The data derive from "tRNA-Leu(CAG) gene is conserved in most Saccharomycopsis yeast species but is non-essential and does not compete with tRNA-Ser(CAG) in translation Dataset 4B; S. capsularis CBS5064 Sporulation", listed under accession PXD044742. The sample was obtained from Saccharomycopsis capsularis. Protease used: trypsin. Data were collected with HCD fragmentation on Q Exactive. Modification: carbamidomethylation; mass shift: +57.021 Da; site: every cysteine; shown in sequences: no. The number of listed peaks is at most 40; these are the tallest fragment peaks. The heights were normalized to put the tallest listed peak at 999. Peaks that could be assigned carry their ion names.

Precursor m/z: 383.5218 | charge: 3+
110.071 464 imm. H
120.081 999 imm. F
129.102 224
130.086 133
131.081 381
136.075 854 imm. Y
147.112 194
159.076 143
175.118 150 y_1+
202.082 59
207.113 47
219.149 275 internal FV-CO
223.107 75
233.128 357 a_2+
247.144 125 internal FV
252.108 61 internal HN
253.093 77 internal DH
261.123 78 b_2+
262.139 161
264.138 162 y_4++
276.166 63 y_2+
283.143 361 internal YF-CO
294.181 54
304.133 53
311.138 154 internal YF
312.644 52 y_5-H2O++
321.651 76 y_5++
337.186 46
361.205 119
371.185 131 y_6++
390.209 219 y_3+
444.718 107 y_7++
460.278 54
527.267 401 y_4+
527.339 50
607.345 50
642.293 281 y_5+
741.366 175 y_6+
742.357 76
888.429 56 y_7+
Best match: PYFVDHNTR (confidence 99%)
Elemental formula: C52H73N15O15
Monoisotopic mass: 1147.5411 Da
Intensity explained: 75%
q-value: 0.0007
Neutral mass: 1147.544 Da
Order taken from the database: P1-Y2